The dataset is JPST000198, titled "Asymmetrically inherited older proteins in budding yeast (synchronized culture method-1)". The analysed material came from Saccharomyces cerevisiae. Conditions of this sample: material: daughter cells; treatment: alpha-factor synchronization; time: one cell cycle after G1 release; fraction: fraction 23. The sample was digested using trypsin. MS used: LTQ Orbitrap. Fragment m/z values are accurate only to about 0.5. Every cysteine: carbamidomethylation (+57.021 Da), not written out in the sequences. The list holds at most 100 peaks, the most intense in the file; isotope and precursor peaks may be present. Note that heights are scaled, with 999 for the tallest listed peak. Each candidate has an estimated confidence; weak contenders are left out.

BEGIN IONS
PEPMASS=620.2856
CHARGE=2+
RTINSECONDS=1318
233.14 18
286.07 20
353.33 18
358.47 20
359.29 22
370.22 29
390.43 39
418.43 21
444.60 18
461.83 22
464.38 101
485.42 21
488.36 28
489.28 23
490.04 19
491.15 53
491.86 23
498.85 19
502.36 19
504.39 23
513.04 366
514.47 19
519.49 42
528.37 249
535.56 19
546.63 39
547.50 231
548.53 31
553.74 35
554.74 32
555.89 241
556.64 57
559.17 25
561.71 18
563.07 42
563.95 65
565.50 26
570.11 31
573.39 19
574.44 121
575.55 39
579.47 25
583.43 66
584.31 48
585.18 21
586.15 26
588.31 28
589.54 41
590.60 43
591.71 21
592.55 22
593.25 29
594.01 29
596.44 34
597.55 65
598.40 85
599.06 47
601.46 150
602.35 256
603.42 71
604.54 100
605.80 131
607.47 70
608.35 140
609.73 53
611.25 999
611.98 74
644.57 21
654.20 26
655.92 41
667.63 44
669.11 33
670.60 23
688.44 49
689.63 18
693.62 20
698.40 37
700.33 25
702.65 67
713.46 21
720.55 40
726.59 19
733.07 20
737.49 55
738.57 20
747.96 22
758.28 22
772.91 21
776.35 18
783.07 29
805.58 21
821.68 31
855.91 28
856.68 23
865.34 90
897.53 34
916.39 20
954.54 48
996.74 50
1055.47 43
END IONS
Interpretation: LATGCLCGTMR
Certainty: 99%
Modifications: only the fixed ones; Monoisotopic mass: 1238.5570 Da; Mass error: -0.3 ppm; Cleavages seen: 3 of 10; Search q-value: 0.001; Source protein: Aminodeoxychorismate lyase (ABZ2, Q03266); Residues: 321-331; Organism: Saccharomyces cerevisiae
Peaks accounted for:
464.38	y4
528.37	y9^2
598.40	b6-18
611.25	p-18^2
758.28	b7-18
776.35	b7
916.39	b9-18
954.54	y8
1055.47	y9